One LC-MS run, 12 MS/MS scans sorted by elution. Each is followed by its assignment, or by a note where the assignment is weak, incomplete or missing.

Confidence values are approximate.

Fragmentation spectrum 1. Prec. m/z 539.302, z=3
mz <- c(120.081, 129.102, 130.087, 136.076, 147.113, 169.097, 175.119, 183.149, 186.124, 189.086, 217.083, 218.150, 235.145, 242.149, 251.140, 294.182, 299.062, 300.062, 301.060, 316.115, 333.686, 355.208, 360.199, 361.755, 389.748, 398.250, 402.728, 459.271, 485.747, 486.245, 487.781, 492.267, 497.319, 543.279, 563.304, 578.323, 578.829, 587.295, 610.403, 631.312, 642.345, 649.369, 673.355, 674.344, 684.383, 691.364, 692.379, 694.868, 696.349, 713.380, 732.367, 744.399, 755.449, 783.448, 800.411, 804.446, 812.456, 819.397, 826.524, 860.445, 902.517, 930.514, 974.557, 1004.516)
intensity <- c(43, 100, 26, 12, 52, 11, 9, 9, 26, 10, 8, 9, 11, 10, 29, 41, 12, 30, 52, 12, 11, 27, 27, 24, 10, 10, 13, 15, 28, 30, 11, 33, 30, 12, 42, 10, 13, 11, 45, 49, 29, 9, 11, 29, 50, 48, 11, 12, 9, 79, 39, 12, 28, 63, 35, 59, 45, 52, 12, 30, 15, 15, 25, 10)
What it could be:
* KVDEAVAVLQAHHAK	99%
Peak assignments:
mz,ion
147.11,y1
218.15,y2
355.21,y3
492.27,y4
563.30,y5
691.36,y6
804.45,y7
402.73,y7^2+
974.56,y9
487.78,y9^2+
694.87,y13^2+
744.40,y14^2+
543.28,b5
642.35,b6
713.38,b7
812.46,b8
129.10,y1-H2O
130.09,y1-NH3
674.34,y6-NH3
696.35,b7-NH3
242.15,int AVA
316.12,int DEA

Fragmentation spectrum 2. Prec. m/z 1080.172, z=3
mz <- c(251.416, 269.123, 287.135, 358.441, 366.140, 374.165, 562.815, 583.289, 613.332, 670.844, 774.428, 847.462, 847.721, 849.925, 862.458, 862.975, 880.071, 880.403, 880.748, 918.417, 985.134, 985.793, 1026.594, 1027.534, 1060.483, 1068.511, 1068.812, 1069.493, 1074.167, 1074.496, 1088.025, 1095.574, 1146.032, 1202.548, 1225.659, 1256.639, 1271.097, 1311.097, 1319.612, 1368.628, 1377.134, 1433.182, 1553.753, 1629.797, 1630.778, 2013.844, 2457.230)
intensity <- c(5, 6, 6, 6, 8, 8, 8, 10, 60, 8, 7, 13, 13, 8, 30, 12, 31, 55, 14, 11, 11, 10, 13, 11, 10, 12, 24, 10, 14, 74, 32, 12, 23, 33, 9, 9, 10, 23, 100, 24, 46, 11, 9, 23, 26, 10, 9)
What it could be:
* GTQSLNPHNDYC[Carbamidomethyl]QHFVDTGHRPQNFIR	90%
Peak assignments:
mz,ion
774.43,y6
562.82,y9^2+
1225.66,y10
613.33,y10^2+
670.84,y11^2+
862.46,y14^2+
1088.03,y17^2+
1202.55,y19^2+
1271.10,y20^2+
1319.61,y21^2+
1433.18,y23^2+
287.14,b3
374.17,b4
2013.84,b17
1311.10,y21-NH3^2+
269.12,b3-H2O
583.29,b6-H2O
1074.17,parent-H2O^3+
1074.50,parent-NH3^3+

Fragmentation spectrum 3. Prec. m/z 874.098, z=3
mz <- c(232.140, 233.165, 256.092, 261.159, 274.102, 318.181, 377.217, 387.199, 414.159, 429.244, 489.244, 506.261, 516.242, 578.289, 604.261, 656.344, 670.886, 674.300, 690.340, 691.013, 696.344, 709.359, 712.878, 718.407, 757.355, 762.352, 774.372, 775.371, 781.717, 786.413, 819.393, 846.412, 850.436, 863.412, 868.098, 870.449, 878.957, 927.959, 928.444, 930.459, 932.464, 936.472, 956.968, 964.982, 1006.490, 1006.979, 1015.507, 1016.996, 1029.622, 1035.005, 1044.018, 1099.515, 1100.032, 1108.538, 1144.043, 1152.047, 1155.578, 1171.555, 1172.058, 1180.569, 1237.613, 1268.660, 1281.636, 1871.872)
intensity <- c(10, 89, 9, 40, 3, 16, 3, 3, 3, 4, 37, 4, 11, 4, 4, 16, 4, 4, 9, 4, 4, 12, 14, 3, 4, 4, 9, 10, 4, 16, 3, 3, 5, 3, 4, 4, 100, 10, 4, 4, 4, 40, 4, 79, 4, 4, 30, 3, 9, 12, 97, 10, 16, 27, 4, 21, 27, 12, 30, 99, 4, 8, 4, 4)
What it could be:
* FLGSEGTGN[Deamidated]GQFLRPQGVAVDQEGR	99%
Peak assignments:
mz,ion
232.14,y2
489.24,y4
604.26,y5
774.37,y7
930.46,y9
1155.58,y11
578.29,y11^2+
656.34,y12^2+
712.88,y13^2+
786.41,y14^2+
850.44,y15^2+
878.96,y16^2+
936.47,y17^2+
964.98,y18^2+
1015.51,y19^2+
1044.02,y20^2+
1108.54,y21^2+
1152.05,y22^2+
1180.57,y23^2+
261.16,b2
318.18,b3
757.36,y7-NH3
870.45,y16-NH3^2+
927.96,y17-NH3^2+
1006.49,y19-H2O^2+
1006.98,y19-NH3^2+
1035.01,y20-H2O^2+
1099.52,y21-H2O^2+
1100.03,y21-NH3^2+
1171.56,y23-H2O^2+
1172.06,y23-NH3^2+
387.20,b4-H2O
516.24,b5-H2O
233.17,a2
868.10,parent-H2O^3+
256.09,int GSE-H2O
274.10,int GSE

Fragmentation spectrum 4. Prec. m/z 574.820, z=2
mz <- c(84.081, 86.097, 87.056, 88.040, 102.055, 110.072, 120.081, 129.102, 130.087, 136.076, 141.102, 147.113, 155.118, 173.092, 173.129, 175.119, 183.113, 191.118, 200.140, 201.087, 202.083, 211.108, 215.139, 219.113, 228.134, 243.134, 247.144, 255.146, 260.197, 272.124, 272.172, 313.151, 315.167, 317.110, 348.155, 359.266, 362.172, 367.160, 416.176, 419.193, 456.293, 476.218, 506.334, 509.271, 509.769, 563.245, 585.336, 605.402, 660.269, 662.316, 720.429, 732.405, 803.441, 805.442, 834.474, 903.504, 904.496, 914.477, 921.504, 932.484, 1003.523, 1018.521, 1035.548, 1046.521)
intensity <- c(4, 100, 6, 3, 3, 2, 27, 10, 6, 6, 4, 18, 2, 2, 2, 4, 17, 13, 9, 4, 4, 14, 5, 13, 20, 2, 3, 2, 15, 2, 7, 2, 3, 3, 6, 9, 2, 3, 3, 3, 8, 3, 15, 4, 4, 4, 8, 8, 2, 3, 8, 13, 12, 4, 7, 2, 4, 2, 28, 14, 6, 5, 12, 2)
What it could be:
* LNSNDVFVLK	99%
Peak assignments:
mz,ion
147.11,y1
260.20,y2
359.27,y3
506.33,y4
605.40,y5
720.43,y6
834.47,y7
921.50,y8
1035.55,y9
228.13,b2
315.17,b3
129.10,y1-H2O
130.09,y1-NH3
1018.52,y9-NH3
509.27,y9-H2O^2+
509.77,y9-NH3^2+
211.11,b2-NH3
200.14,a2
202.08,int NS
247.14,int VF
317.11,int SND
362.17,int DVF
416.18,int SNDV
84.08,imm K-NH3
86.10,imm L/I
87.06,imm N
88.04,imm D
120.08,imm F

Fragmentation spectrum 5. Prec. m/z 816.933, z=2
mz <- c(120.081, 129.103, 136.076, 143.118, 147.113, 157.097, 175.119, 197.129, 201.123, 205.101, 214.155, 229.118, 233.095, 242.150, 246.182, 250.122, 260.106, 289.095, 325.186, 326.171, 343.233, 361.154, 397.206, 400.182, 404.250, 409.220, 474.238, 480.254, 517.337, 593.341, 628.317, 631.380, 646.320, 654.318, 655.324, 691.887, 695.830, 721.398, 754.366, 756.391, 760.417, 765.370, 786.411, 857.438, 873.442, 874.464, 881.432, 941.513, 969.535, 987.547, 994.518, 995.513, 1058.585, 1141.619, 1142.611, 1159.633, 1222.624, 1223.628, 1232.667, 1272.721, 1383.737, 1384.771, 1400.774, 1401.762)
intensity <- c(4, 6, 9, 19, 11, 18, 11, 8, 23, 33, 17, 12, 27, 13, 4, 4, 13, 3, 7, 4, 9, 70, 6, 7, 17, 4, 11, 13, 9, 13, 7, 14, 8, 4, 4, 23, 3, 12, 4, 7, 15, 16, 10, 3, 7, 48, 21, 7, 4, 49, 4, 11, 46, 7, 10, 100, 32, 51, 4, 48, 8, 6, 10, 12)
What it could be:
* TMQITALNENLGTVK	99%
Peak assignments:
mz,ion
147.11,y1
246.18,y2
404.25,y4
517.34,y5
631.38,y6
760.42,y7
874.46,y8
987.55,y9
1058.59,y10
1159.63,y11
1272.72,y12
1400.77,y13
233.10,b2
361.15,b3
474.24,b4
646.32,b6
873.44,b8
129.10,y1-H2O
857.44,y8-NH3
969.54,y9-H2O
1141.62,y11-H2O
1142.61,y11-NH3
1383.74,y13-NH3
691.89,y13-H2O^2+
628.32,b6-H2O
205.10,a2
201.12,int TV
214.16,int QI-CO
242.15,int QI
260.11,int MQ

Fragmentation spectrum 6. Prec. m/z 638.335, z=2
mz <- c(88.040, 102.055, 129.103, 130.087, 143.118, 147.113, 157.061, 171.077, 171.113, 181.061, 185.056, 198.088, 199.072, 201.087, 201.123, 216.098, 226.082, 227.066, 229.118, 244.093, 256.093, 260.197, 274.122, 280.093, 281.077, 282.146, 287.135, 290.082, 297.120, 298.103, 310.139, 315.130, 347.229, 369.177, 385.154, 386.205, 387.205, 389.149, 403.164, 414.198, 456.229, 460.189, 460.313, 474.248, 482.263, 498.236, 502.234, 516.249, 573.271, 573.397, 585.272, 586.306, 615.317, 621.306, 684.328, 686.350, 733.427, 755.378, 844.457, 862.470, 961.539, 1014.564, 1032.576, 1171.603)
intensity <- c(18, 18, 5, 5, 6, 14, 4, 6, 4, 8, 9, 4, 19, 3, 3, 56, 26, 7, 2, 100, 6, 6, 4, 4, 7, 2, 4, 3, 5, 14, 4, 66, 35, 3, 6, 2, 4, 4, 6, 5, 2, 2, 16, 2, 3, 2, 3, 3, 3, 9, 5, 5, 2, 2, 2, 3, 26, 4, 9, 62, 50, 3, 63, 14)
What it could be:
* NEAVEC[Carbamidomethyl]LLSLK	99%
Peak assignments:
mz,ion
147.11,y1
260.20,y2
347.23,y3
460.31,y4
573.40,y5
733.43,y6
862.47,y7
961.54,y8
1032.58,y9
244.09,b2
315.13,b3
414.20,b4
129.10,y1-H2O
130.09,y1-NH3
844.46,y7-H2O
1014.56,y9-H2O
226.08,b2-H2O
227.07,b2-NH3
297.12,b3-H2O
298.10,b3-NH3
216.10,a2
287.14,a3
386.21,a4
143.12,int AV-CO
171.11,int AV
201.09,int EA
201.12,int LS
229.12,int VE
274.12,int C[Carbamidomethyl]L
290.08,int EC[Carbamidomethyl]
385.15,int EC[Carbamidomethyl]L-H2O
387.21,int C[Carbamidomethyl]LL
389.15,int VEC[Carbamidomethyl]
403.16,int EC[Carbamidomethyl]L
460.19,int AVEC[Carbamidomethyl]
502.23,int VEC[Carbamidomethyl]L
516.25,int EC[Carbamidomethyl]LL
102.06,imm E

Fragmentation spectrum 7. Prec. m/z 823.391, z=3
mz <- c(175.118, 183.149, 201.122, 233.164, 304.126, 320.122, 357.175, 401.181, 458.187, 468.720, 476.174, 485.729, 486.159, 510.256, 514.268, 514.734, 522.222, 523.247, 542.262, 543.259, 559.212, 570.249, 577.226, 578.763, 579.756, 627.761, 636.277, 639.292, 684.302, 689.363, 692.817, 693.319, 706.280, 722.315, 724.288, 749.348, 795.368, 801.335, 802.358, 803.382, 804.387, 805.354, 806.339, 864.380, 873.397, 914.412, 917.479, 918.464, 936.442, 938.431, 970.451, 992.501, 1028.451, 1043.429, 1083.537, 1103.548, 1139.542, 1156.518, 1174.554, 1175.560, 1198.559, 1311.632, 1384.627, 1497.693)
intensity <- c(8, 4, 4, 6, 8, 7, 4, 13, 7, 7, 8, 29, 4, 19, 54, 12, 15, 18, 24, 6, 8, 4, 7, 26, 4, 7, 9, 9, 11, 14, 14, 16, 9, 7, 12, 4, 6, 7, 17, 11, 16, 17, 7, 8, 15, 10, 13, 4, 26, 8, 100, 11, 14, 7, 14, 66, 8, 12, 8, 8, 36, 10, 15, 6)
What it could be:
* LPSAHTC[Carbamidomethyl]FNQLDLPAYESFEK picked at isotope +1	90%
Peak assignments:
mz,ion
510.26,y4
639.29,y5
802.36,y6
873.40,y7
970.45,y8
485.73,y8^2+
1083.54,y9
542.26,y9^2+
1198.56,y10
1311.63,y11
914.41,b8
1028.45,b9
514.73,b9^2+
1156.52,b10
578.76,b10^2+
1384.63,b12
692.82,b12^2+
1497.69,b13
749.35,b13^2+
570.25,b10-NH3^2+
684.30,b12-NH3^2+
183.15,a2
357.18,int QLD
693.32,b12^2+ isotope

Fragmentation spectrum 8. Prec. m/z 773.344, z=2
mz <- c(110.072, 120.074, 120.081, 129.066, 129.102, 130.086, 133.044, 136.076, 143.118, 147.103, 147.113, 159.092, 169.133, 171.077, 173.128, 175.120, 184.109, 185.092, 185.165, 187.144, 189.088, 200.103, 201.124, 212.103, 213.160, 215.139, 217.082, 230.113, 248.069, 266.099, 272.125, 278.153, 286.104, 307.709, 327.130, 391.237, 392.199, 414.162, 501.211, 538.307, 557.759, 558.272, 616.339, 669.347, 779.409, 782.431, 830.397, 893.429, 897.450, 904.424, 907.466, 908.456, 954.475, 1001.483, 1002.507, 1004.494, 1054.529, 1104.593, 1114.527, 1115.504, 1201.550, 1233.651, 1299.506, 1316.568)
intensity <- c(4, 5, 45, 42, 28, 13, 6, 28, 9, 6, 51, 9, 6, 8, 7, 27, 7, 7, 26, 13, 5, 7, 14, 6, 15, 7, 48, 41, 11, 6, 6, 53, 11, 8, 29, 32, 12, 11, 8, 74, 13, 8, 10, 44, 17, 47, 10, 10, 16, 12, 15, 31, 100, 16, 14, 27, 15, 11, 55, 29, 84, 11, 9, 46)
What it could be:
* GATDSC[Carbamidomethyl]GDLMFLMK	99%
Peak assignments:
mz,ion
147.11,y1
278.15,y2
391.24,y3
538.31,y4
669.35,y5
782.43,y6
897.45,y7
954.48,y8
557.76,y9^2+
1201.55,y10
1316.57,y11
129.07,b2
230.11,b3
129.10,y1-H2O
130.09,y1-NH3
212.10,b3-H2O
327.13,b4-H2O
414.16,b5-H2O
189.09,int TD-CO
217.08,int TD
248.07,int SC[Carbamidomethyl]
392.20,int LMF
120.08,imm F
133.04,imm C(cam)

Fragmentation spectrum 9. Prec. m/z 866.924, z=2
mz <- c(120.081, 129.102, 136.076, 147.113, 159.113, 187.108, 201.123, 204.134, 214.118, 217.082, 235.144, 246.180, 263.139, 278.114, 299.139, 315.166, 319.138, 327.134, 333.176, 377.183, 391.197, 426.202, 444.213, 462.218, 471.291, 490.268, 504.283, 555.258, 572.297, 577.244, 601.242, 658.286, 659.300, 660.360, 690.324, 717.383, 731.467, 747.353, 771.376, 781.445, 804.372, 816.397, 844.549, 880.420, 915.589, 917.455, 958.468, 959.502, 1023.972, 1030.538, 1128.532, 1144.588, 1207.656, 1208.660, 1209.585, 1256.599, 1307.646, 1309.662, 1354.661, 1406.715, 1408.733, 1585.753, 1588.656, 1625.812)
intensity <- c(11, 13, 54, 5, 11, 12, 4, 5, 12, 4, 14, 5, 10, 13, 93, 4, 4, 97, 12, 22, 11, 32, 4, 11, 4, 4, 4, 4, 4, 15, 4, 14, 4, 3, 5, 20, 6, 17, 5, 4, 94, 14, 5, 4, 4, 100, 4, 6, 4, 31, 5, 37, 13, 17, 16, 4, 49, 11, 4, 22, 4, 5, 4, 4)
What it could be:
* YYVYNIIGGLDEEGK	99%
Peak assignments:
mz,ion
147.11,y1
204.13,y2
333.18,y3
462.22,y4
577.24,y5
690.32,y6
747.35,y7
804.37,y8
917.46,y9
1030.54,y10
1144.59,y11
1307.65,y12
1406.72,y13
327.13,b2
426.20,b3
816.40,b6
129.10,y1-H2O
187.11,y2-NH3
315.17,y3-H2O
444.21,y4-H2O
299.14,a2
235.14,int YV-CO
263.14,int YV
278.11,int YN
377.18,int VYN
391.20,int YNI
490.27,int VYNI
504.28,int YNII
136.08,imm Y

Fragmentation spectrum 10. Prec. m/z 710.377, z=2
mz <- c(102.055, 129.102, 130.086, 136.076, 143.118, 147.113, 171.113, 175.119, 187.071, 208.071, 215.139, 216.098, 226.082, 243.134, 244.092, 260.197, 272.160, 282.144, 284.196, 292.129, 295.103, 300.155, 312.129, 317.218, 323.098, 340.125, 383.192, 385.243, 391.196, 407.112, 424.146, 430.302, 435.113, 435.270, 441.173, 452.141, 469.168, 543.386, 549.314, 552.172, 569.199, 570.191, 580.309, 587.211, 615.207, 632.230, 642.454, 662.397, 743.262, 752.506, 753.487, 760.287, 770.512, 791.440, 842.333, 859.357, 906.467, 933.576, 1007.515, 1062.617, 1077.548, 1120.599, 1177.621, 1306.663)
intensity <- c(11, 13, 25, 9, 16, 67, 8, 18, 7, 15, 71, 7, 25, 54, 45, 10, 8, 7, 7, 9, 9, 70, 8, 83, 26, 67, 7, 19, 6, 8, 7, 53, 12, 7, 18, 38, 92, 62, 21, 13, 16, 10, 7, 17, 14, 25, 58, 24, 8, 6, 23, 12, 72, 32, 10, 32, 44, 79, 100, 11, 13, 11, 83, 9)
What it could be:
* Q[Deamidated]NNEYQVLLGIK	75%
* QN[Deamidated]NEYQVLLGIK	20%
Same sequence; the site is what is uncertain.
Peak assignments, assuming the first:
mz,ion
147.11,y1
260.20,y2
317.22,y3
430.30,y4
543.39,y5
642.45,y6
770.51,y7
933.58,y8
1062.62,y9
244.09,b2
129.10,y1-H2O
130.09,y1-NH3
753.49,y7-NH3
226.08,b2-H2O
340.13,b3-H2O
469.17,b4-H2O
632.23,b5-H2O
760.29,b6-H2O
859.36,b7-H2O
102.06,a1
216.10,a2
143.12,int LG-CO
171.11,int LG
284.20,int LLG
292.13,int YQ
391.20,int YQV
136.08,imm Y

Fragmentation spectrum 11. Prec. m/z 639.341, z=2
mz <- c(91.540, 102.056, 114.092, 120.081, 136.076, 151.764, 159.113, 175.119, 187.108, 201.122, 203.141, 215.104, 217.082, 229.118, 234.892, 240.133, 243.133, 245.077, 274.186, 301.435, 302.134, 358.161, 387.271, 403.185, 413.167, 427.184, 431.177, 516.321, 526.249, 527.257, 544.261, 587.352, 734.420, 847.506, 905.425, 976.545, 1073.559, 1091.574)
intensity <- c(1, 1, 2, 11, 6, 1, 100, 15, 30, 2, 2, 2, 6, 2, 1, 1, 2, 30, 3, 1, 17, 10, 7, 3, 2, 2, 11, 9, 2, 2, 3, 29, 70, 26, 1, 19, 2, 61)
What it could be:
* SVDELFAEIVR	99%
Peak assignments:
mz,ion
175.12,y1
274.19,y2
387.27,y3
587.35,y5
734.42,y6
847.51,y7
976.55,y8
1091.57,y9
187.11,b2
302.13,b3
431.18,b4
544.26,b5
1073.56,y9-H2O
413.17,b4-H2O
526.25,b5-H2O
159.11,a2
403.19,a4
215.10,int VD
217.08,int DE-CO
243.13,int EL
245.08,int DE
358.16,int DEL
102.06,imm E
120.08,imm F

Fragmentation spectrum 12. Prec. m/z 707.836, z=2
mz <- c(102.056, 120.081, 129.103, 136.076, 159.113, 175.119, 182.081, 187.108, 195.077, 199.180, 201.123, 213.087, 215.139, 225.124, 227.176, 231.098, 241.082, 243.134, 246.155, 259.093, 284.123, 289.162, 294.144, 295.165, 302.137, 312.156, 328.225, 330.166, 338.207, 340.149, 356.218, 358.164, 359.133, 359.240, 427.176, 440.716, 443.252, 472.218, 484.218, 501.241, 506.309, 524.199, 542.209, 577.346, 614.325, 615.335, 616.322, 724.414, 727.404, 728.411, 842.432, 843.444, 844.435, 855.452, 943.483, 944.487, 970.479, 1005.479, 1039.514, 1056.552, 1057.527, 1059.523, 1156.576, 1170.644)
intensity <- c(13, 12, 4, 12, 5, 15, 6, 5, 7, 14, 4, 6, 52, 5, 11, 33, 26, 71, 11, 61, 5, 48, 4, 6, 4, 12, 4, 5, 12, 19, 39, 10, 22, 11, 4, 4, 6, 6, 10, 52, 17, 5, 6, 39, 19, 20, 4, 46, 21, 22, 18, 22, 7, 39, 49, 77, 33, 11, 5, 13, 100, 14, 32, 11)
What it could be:
* EEVSDMFAFIAR	99%
Peak assignments:
mz,ion
175.12,y1
246.16,y2
359.24,y3
506.31,y4
577.35,y5
724.41,y6
855.45,y7
970.48,y8
1156.58,y10
259.09,b2
358.16,b3
1039.51,y9-H2O
241.08,b2-H2O
340.15,b3-H2O
542.21,b5-H2O
102.06,a1
231.10,a2
330.17,a3
159.11,int VS-CO
187.11,int VS
284.12,int VSD-H2O
302.14,int VSD
120.08,imm F

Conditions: The sample derives from Homo sapiens. Sample conditions: run type: fraction series; strain: Hep3B; material: cells; health: hepatocellular carcinoma; method: Q Exactive, data-dependent LC-MS/MS; fraction: fraction 8. Fragmentation used: HCD.